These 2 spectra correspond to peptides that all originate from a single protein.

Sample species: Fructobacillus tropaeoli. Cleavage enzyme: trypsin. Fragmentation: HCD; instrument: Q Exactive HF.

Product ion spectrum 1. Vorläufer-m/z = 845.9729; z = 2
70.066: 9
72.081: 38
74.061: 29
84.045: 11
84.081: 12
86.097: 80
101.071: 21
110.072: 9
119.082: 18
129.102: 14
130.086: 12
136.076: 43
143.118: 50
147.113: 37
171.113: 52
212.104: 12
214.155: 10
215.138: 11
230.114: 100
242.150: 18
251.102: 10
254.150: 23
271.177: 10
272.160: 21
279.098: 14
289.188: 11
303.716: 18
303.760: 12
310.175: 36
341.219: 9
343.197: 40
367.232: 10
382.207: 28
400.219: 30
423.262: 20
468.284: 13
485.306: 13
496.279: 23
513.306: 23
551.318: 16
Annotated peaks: y1 +K 147.113, y2 +Y 310.175, y3 +L 423.262, y4 +Q 551.318, b2 +GI 171.113, b3 +T 272.160, b4 +Q 400.219, b5 +L 513.306, y1-H2O 129.102, y1-NH3 130.086, b3-H2O 254.150, b4-H2O 382.207, b5-NH3 496.279, a2 143.118, a5 485.306, int TQ-H2O 212.104, int QL-CO 214.155, int IT 215.138, int TQ 230.114, int QL 242.150, int QLV 341.219, int ITQ 343.197, Imm-V 72.081, Imm-T 74.061, Imm-E-H2O 84.045, Imm-K-NH3 84.081, Imm-L/I 86.097, Imm-Q 101.071, Imm-Y 136.076
Peptide matches:
* GITQLVQEGTIQLYK - secure

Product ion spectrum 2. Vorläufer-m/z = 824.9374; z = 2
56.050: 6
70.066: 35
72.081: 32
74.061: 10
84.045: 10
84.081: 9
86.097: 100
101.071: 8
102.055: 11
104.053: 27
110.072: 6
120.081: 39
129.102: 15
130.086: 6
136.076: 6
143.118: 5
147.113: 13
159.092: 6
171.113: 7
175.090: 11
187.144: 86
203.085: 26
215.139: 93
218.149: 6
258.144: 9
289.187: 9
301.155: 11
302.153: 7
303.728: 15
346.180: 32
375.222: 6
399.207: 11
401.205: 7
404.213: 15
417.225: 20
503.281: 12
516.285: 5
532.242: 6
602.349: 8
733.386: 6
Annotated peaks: y1 +K 147.113, y2 +A 218.149, y3 +A 289.187, y4 +D 404.213, y5 +V 503.281, y6 +V 602.349, y7 +M 733.386, b2 +TL 215.139, b3 +M 346.180, b5 +AV 516.285, y1-H2O 129.102, y1-NH3 130.086, b4-H2O 399.207, a1 74.061, a2 187.144, int AV-CO 143.118, int AV 171.113, int MA-CO 175.090, int MA 203.085, int MAV 302.153, int VDSV 401.205, Imm-V 72.081, Imm-K-NH3 84.081, Imm-L/I 86.097, Imm-M 104.053
Peptide matches:
* TLMAVDSVVMVVDAAK - secure

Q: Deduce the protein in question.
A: Peptide chain release factor 3 (prfC, A0A3F3HHJ4).

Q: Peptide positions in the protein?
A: TLMAVDSVVMVVDAAK (100-115), GITQLVQEGTIQLYK (394-408).

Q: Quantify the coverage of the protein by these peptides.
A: They cover 6% of the protein, 31 of its 503 residues.